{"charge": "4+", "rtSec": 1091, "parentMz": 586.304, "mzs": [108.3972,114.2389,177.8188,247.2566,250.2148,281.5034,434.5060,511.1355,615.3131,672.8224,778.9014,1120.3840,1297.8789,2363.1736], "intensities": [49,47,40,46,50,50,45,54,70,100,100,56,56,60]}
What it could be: {"VDKDNTIIVDGQGDRAIVEER": "60%"}
Labelled peaks: 778.9014 (y14²⁺), 672.8224 (y12²⁺), 615.3131 (y11²⁺)

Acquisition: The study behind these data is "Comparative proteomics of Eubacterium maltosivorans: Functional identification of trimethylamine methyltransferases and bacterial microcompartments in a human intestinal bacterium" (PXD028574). Sample: Eubacterium maltosivorans. Sample conditions: material: cells; medium: basal medium with 2.5 g/L peptone and 2.5 g/L yeast extract; time: late exponential phase. The sample was digested using trypsin. Mass spectrometer: Orbitrap Exploris 480. Fragmentation method: HCD.